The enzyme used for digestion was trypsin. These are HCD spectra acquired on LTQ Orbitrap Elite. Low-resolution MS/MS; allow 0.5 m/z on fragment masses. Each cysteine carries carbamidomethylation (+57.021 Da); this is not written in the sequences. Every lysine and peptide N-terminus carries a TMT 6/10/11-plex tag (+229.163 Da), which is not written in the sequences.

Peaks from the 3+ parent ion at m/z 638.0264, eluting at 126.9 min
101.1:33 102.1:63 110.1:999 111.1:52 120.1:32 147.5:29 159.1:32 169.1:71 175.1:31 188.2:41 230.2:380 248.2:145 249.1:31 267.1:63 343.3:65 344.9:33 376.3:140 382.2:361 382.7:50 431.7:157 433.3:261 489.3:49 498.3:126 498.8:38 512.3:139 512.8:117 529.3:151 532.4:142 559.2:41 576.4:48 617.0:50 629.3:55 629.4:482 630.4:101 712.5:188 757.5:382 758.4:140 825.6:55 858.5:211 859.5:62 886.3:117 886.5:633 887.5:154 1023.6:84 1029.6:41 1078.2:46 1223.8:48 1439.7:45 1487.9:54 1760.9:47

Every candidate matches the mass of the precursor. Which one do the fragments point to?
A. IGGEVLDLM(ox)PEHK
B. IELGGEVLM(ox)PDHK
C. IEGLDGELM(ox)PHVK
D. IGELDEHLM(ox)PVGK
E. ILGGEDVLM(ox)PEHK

D

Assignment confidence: very high, 99%
Fragment ions: 376.3 -> y1; 433.3 -> y2; 532.4 -> y3; 629.4 -> y4; 343.3 -> b1; 529.3 -> b3; 757.5 -> b5; 886.5 -> b6; 1023.6 -> b7; 512.3 -> b7^2; 382.2 -> b2-18; 858.5 -> a6; 110.1 -> imm. H; 630.4 -> y4+i; 887.5 -> b6+i